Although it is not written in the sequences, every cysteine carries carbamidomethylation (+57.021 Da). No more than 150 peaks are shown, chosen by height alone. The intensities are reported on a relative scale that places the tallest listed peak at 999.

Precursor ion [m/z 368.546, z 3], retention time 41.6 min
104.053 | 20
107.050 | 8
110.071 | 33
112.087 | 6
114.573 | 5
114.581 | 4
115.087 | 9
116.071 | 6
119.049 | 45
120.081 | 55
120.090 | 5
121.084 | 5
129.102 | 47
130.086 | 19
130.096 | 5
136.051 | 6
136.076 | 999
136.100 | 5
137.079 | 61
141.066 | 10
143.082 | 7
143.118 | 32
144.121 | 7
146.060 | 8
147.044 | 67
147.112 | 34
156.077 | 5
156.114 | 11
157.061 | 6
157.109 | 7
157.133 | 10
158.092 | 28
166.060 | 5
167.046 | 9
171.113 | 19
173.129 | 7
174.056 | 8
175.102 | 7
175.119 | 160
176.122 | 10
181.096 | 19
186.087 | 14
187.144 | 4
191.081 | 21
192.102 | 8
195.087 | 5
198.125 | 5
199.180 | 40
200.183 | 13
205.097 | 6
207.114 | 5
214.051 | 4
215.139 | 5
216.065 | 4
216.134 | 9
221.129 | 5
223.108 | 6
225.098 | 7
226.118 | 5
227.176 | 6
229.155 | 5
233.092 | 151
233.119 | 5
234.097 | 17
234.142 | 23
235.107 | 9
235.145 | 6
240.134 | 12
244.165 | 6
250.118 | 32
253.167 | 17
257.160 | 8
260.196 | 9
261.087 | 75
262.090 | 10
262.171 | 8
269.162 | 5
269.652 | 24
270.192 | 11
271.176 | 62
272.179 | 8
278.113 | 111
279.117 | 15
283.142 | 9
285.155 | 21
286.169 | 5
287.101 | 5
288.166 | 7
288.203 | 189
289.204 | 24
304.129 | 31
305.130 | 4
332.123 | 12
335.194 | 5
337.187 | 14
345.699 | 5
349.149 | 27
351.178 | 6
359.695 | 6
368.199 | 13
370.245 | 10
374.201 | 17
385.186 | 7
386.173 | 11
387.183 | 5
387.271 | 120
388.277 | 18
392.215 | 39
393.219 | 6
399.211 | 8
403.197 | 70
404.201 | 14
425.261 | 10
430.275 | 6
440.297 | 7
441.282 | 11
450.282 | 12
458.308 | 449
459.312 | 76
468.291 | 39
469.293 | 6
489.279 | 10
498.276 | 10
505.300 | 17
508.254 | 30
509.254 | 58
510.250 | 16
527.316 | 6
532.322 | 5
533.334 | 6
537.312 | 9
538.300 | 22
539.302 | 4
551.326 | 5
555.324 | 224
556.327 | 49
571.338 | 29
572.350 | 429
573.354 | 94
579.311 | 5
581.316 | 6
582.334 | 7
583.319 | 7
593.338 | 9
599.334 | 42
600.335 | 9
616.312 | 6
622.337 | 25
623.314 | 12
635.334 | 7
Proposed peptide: IRPTMIGTSK, probable, 90%
Formula: C47H86N14O14S | Calculated mass: 1102.6169 Da | Matched intensity: 11% | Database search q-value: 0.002 | Precursor neutral mass: 1102.616 Da
Marked peaks: 104.053 [M immonium], 112.087 [R-17 immonium], 129.102 [y1-18], 130.086 [y1-17], 147.112 [y1], 175.119 [b3-18^2], 216.134 [y2-18], 234.142 [y2], 235.145 [y2 13C], 253.167 [b2-17], 270.192 [b2], 335.194 [y3], 374.201 [y4-18], 392.215 [y4], 393.219 [y4 13C], 440.297 [a4], 450.282 [b4-18], 468.291 [b4], 469.293 [b4 13C], 505.300 [y5], 571.338 [a5], 581.316 [b5-18], 599.334 [b5], 600.335 [b5 13C]

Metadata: The digestion used trypsin. The technique used to fragment the peptides was HCD.